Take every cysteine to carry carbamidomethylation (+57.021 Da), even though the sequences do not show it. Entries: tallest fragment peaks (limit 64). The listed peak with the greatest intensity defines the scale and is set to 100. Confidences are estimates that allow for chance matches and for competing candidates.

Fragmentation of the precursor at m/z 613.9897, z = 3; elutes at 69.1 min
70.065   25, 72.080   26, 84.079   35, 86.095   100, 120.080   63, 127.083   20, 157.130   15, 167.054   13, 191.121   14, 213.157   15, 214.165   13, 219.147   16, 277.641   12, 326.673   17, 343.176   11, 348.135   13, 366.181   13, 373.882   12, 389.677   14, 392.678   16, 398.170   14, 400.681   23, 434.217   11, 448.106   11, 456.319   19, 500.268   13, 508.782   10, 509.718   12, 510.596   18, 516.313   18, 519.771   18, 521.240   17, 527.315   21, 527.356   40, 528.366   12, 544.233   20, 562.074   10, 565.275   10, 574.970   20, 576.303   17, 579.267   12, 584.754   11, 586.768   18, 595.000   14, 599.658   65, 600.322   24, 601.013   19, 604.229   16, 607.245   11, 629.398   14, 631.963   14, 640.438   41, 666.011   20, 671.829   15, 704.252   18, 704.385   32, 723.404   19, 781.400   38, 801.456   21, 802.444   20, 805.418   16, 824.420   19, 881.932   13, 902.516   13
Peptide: GGFK(+43.01)DTHADDLLAPVLK
Est. probability: 35%
Other contenders: something else, 65%
Fragment ions: imm. L/I 86.10, imm. F 120.08, y(6) 640.44, y(5) 527.36, y(14)-17^2 781.40, y(13)^2 704.39, imm. V 72.08, imm. P 70.07, b(10)^2 544.23, y(4) 456.32

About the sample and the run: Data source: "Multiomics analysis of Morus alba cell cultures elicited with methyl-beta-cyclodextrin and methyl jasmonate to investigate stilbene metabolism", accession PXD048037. The sample is from Morus alba. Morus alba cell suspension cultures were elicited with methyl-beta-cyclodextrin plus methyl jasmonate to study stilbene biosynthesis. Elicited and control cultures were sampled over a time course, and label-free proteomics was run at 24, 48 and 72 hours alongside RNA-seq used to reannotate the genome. Sample conditions: material: suspension culture cells; extract: total protein, phenol extraction, tryptic digest. Digestion of the proteins employed trypsin. Spectra were recorded on 6550 iFunnel Q-TOF LC/MS using CID fragmentation.